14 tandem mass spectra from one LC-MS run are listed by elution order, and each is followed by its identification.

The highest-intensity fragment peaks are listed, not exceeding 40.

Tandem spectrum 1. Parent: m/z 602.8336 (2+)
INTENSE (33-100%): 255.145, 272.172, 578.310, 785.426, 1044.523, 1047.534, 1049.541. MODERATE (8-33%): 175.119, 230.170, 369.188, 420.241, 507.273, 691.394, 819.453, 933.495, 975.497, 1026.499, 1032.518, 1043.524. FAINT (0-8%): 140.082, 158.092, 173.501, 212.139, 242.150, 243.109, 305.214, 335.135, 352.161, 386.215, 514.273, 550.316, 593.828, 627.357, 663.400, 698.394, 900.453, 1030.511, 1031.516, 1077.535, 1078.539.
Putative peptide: (+304.21)-DSAIQNPR (99%)
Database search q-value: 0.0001 | Residues whose order the peaks leave open: none
Peak labels: 785.426 is y7+ | 255.145 is y2-NH3+ | 272.172 is y2+ | 578.310 is b3+ | 691.394 is b4+ | 369.188 is y3-NH3+ | 420.241 is b1+ | 819.453 is b5+ | 175.119 is y1+ | 507.273 is b2+ | 933.495 is b6+ | 386.215 is y3+ | 698.394 is y6+ | 663.400 is a4+ | 550.316 is a3+ | 514.273 is y4+ | 243.109 is internal QN | 158.092 is y1-NH3+ | 593.828 is precursor-H2O++ | 242.150 is internal IQ | 627.357 is y5+ | 305.214 is tag ion

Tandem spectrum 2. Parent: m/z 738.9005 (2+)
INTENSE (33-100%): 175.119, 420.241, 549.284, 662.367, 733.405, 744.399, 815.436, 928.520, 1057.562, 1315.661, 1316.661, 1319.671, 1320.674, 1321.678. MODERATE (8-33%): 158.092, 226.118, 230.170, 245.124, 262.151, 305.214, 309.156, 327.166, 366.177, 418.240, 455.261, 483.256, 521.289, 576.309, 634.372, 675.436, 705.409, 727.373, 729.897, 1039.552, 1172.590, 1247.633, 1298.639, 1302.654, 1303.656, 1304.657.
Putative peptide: (+304.21)-DELAPAGTGVSR (99%)
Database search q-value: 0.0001 | Residues whose order the peaks leave open: P5-A6, G7-T8, G9-V10
Peak labels: 1057.562 is y11+ | 733.405 is b4+ | 744.399 is y8+ | 420.241 is b1+ | 662.367 is b3+ | 175.119 is y1+ | 549.284 is b2+ | 928.520 is y10+ | 815.436 is y9+ | 727.373 is y8-NH3+ | 245.124 is y2-NH3+ | 729.897 is precursor-H2O++ | 483.256 is internal PAGTGV | 305.214 is tag ion | 1039.552 is y11-H2O+ | 418.240 is y4+ | 576.309 is y6+ | 634.372 is a3+ | 521.289 is a2+ | 158.092 is y1-NH3+ | 226.118 is internal PAG | 327.166 is internal PAGT | 262.151 is y2+ | 705.409 is a4+

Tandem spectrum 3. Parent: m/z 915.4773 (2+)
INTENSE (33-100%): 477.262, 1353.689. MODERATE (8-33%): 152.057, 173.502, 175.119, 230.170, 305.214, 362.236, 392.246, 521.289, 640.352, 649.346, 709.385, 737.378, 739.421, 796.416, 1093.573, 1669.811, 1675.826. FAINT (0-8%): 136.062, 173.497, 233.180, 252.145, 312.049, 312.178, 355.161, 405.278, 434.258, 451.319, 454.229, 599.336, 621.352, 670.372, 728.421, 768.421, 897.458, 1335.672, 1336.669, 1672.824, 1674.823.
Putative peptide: (+304.21)-GDPYPQEVGATVHR (99%)
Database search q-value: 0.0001 | Residues whose order the peaks leave open: P3-Y4, P5-E7, G9-V12
Peak labels: 1353.689 is y12+ | 477.262 is b2+ | 1093.573 is y10+ | 175.119 is y1+ | 737.378 is b4+ | 305.214 is tag ion | 739.421 is y7+ | 362.236 is b1+ | 640.352 is y6+ | 709.385 is a4+ | 312.178 is y2+ | 1336.669 is y12-NH3+ | 1335.672 is y12-H2O+ | 355.161 is internal PQE | 454.229 is internal PQEV

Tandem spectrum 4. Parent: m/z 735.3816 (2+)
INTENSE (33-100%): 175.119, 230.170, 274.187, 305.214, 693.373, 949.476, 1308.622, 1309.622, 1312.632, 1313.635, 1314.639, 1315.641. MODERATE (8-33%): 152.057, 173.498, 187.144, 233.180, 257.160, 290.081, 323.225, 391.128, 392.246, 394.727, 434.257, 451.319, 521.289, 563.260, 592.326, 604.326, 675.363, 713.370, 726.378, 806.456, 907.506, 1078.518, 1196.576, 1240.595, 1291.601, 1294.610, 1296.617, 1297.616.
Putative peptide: (+304.21)-SEATLTC(+57.02)EVR (99%)
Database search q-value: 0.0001 | Residues whose order the peaks leave open: C7-E8
Peak labels: 274.187 is y2+ | 175.119 is y1+ | 693.373 is b4+ | 305.214 is tag ion | 949.476 is y8+ | 392.246 is b1+ | 806.456 is b5+ | 592.326 is b3+ | 521.289 is b2+ | 391.128 is internal TC(+57.02)E | 726.378 is precursor-H2O++ | 1196.576 is b8+ | 563.260 is y4+ | 257.160 is y2-NH3+ | 907.506 is b6+ | 675.363 is b4-H2O+ | 1078.518 is y9+

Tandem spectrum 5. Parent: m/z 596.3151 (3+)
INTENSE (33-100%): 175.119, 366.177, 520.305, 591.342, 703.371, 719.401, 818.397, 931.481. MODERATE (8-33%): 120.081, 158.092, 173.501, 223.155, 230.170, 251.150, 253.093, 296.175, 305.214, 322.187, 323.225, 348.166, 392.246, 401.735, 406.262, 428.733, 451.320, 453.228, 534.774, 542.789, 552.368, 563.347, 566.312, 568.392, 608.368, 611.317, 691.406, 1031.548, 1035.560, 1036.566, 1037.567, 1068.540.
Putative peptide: (+304.21)-TNAQHLDHIMFR (99%)
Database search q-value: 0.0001 | Residues whose order the peaks leave open: none
Peak labels: 703.371 is y5+ | 719.401 is b4+ | 520.305 is b2+ | 818.397 is y6+ | 591.342 is b3+ | 175.119 is y1+ | 931.481 is y7+ | 366.177 is internal HLD | 305.214 is tag ion | 453.228 is y3+ | 542.789 is b7++ | 428.733 is b5++ | 1068.540 is y8+ | 253.093 is internal DH | 251.150 is internal HL | 566.312 is y4+ | 223.155 is internal HL-CO | 691.406 is a4+ | 406.262 is b1+ | 563.347 is a3+ | 534.774 is y8++ | 322.187 is y2+ | 120.081 is immonium F | 611.317 is b8++ | 158.092 is y1-NH3+

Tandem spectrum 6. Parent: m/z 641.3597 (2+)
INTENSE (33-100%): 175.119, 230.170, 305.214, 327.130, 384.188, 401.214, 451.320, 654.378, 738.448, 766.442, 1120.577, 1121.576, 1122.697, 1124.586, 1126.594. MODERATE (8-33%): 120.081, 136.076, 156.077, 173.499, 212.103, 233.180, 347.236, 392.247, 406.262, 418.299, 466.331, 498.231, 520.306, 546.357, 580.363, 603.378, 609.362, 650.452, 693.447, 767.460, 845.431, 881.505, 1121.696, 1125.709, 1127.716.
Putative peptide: (+304.21)-TFTINPER (99%)
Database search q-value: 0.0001 | Residues whose order the peaks leave open: F2-T3, P6-E7
Peak labels: 175.119 is y1+ | 305.214 is tag ion | 384.188 is y3-NH3+ | 654.378 is b3+ | 401.214 is y3+ | 881.505 is b5+ | 498.231 is y4-NH3+ | 120.081 is immonium F | 406.262 is b1+ | 767.460 is b4+

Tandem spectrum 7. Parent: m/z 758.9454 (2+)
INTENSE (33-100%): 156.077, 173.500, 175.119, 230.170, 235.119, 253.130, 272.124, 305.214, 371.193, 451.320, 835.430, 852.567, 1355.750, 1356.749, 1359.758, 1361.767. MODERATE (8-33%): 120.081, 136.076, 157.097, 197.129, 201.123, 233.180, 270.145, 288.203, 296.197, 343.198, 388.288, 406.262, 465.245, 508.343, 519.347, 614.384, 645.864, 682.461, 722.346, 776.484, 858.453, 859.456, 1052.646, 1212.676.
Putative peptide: (+304.21)-C(+57.02)AEGLPVVVIR (99%)
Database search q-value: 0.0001 | Residues whose order the peaks leave open: A2-E3, P6-V9
Peak labels: 175.119 is y1+ | 835.430 is b5+ | 305.214 is tag ion | 371.193 is internal AEGL | 852.567 is y8+ | 682.461 is y6+ | 296.197 is internal PVV | 722.346 is b4+ | 1052.646 is y10+ | 288.203 is y2+ | 465.245 is b1+

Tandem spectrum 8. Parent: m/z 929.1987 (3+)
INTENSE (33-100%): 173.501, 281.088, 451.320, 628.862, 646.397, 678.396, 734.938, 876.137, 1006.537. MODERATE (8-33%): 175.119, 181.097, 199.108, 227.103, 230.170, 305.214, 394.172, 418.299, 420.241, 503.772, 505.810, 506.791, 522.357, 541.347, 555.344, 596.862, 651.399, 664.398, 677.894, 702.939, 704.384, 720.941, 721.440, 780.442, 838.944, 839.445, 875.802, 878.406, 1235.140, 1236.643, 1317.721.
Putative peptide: (+304.21)-K(+304.21)GESVM(+15.99)VLPTLPEEEAK(+304.21) (99%)
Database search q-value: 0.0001 | Residues whose order the peaks leave open: K1-S4, P9-L11, P12-E13
Peak labels: 628.862 is b6++ | 451.320 is y1+ | 678.396 is b7++ | 734.938 is b8++ | 1006.537 is y6+ | 555.344 is b5++ | 522.357 is y2+ | 305.214 is tag ion | 1317.721 is y9+ | 505.810 is b4++ | 780.442 is y4+ | 651.399 is y3+ | 199.108 is internal PT | 503.772 is y6++ | 181.097 is internal PT-H2O | 227.103 is internal PE

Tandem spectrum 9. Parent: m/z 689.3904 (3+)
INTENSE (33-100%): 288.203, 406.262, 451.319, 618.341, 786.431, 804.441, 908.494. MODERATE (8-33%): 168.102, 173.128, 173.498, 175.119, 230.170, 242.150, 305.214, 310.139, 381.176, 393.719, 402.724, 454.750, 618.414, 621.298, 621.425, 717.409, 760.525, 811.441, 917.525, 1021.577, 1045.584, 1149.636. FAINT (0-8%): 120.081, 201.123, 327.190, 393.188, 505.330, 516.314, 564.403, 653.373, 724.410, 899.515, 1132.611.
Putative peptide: (+304.21)-TPDVSIQLPSAHLDLR (99%)
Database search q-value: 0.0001 | Residues whose order the peaks leave open: P2-D3, L13-D14
Peak labels: 908.494 is y8+ | 288.203 is y2+ | 618.341 is b3+ | 804.441 is b5+ | 406.262 is b1+ | 786.431 is b5-H2O+ | 717.409 is b4+ | 1021.577 is y9+ | 454.750 is y8++ | 175.119 is y1+ | 621.298 is internal PSAHLD | 917.525 is b6+ | 1045.584 is b7+ | 811.441 is y7+ | 173.128 is internal SI-CO | 305.214 is tag ion | 1149.636 is y10+ | 242.150 is internal IQ | 393.188 is internal PSAH | 724.410 is y6+ | 1132.611 is y10-NH3+ | 201.123 is internal SI | 327.190 is y5++ | 653.373 is y5+ | 516.314 is y4+ | 899.515 is b6-H2O+

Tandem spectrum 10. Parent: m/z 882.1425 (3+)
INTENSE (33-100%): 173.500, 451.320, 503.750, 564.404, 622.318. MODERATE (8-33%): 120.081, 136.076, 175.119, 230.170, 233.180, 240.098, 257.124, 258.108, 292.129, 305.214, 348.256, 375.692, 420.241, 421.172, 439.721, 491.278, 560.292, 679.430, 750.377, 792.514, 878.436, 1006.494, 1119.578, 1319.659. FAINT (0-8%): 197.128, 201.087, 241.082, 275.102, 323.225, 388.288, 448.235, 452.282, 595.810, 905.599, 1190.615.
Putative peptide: (+304.21)-DAMQQQLAEYQELLDIK(+304.21) (99%)
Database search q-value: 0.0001 | Residues whose order the peaks leave open: Y10-E12
Peak labels: 451.320 is y1+ | 622.318 is b3+ | 564.404 is y2+ | 679.430 is y3+ | 750.377 is b4+ | 491.278 is b2+ | 878.436 is b5+ | 1006.494 is b6+ | 792.514 is y4+ | 305.214 is tag ion | 257.124 is internal QQ | 258.108 is internal QE | 292.129 is internal YQ | 136.076 is immonium Y | 420.241 is b1+ | 1119.578 is b7+ | 240.098 is internal QE-H2O | 421.172 is internal EYQ | 1319.659 is b9+ | 1190.615 is b8+ | 905.599 is y5+ | 201.087 is internal AE

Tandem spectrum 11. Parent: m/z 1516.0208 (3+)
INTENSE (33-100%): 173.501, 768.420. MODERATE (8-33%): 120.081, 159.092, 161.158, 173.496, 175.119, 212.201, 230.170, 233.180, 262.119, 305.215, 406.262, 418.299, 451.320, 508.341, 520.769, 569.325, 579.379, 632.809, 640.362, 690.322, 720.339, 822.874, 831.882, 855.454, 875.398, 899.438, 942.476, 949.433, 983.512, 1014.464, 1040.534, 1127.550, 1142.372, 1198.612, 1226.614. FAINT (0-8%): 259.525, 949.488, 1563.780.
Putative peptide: (+304.21)-TYAQSQGWWTGEDEFNFAQVFSPADDHLDC(+57.02)C(+57.02)AGK(+304.21) (99%)
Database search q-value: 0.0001 | Residues whose order the peaks leave open: W9-F21, P23-D25
Peak labels: 768.420 is b4+ | 305.215 is tag ion | 451.320 is y1+ | 406.262 is b1+ | 1014.464 is y6+ | 640.362 is b3+ | 899.438 is y5+ | 1040.534 is b7+ | 569.325 is b2+ | 1226.614 is b8+ | 831.882 is y12++ | 983.512 is b6+ | 579.379 is y3+ | 508.341 is y2+ | 120.081 is immonium F | 262.119 is internal FN | 690.322 is y9++ | 822.874 is y12-H2O++ | 1127.550 is y7+ | 855.454 is b5+ | 632.809 is y8++ | 159.092 is immonium W | 875.398 is y13++ | 1198.612 is a8+

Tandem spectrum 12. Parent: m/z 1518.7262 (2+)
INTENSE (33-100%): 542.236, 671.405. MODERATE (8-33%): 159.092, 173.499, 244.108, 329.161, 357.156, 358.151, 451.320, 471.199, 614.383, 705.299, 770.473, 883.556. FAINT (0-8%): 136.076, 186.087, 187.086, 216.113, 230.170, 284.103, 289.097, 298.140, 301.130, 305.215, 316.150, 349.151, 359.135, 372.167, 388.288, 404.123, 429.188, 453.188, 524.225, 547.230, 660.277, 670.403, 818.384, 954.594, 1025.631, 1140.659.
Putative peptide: (+42.01)-AGWNAYIDSLMADGTC(+57.02)QDAAIVGYK(+304.21) (99%)
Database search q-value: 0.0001 | Residues whose order the peaks leave open: A1-W3, D8-Q17
Peak labels: 542.236 is b5+ | 671.405 is y3+ | 471.199 is b4+ | 451.320 is y1+ | 770.473 is y4+ | 357.156 is b3+ | 329.161 is a3+ | 159.092 is immonium W | 358.151 is internal GWN | 705.299 is b6+ | 244.108 is internal GW | 614.383 is y2+ | 883.556 is y5+ | 349.151 is internal NAY | 954.594 is y6+ | 301.130 is internal WN | 216.113 is internal GW-CO | 429.188 is internal GWNA | 305.215 is tag ion | 818.384 is b7+ | 136.076 is immonium Y | 298.140 is internal IDS-H2O | 1025.631 is y7+ | 453.188 is b4-H2O+ | 186.087 is internal NA | 372.167 is internal WNA | 524.225 is b5-H2O+ | 289.097 is internal C(+57.02)Q | 1140.659 is y8+ | 316.150 is internal IDS | 404.123 is internal C(+57.02)QD

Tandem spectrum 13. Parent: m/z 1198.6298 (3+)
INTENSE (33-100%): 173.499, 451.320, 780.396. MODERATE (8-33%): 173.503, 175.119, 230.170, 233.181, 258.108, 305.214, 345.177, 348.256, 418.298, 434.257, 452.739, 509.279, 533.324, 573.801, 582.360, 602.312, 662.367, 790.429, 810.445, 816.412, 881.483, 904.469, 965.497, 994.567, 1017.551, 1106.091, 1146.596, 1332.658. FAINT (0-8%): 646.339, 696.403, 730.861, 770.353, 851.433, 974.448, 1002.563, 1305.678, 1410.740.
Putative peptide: (+304.21)-EVEQNLEGEQVAALSSGLIQEALANNMK(+304.21) (90%)
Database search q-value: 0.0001 | Residues whose order the peaks leave open: G8-E9, Q10-A22
Peak labels: 451.320 is y1+ | 881.483 is y5+ | 904.469 is b5+ | 1146.596 is b7+ | 1017.551 is b6+ | 810.445 is y4+ | 662.367 is b3+ | 582.360 is y2+ | 305.214 is tag ion | 434.257 is b1+ | 1332.658 is b9+ | 790.429 is b4+ | 345.177 is internal LSSG | 533.324 is b2+ | 994.567 is y6+ | 258.108 is internal EQ | 1305.678 is y9-NH3+ | 696.403 is y3+

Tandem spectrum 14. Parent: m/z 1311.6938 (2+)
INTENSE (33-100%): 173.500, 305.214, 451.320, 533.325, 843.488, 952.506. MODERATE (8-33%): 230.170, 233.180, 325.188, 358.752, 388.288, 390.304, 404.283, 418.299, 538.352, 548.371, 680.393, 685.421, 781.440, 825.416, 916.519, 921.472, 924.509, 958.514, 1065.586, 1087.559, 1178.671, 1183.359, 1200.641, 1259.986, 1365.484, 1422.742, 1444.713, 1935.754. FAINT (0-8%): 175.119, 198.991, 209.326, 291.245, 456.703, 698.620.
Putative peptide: (+304.21)-LDFTGNLIEDIEDGTFSK(+304.21) (99%)
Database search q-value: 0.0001 | Residues whose order the peaks leave open: G5-N6, E9-D10, G14-T15
Peak labels: 533.325 is b2+ | 451.320 is y1+ | 952.506 is b6+ | 843.488 is y5+ | 305.214 is tag ion | 538.352 is y2+ | 1065.586 is b7+ | 680.393 is b3+ | 685.421 is y3+ | 418.299 is b1+ | 390.304 is a1+ | 1178.671 is b8+ | 1087.559 is y7+ | 781.440 is b4+ | 958.514 is y6+ | 1422.742 is b10+ | 1444.713 is y10+ | 924.509 is a6+ | 1200.641 is y8+ | 921.472 is y14++

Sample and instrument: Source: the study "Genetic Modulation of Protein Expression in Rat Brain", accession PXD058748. Species sampled: Rattus norvegicus. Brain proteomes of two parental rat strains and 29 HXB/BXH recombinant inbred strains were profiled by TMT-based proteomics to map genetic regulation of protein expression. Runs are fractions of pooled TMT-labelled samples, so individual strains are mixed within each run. Recorded for this sample: material: whole brain. Protein digestion was performed with trypsin. Tandem mass spectra were obtained on Orbitrap Fusion by means of HCD fragmentation.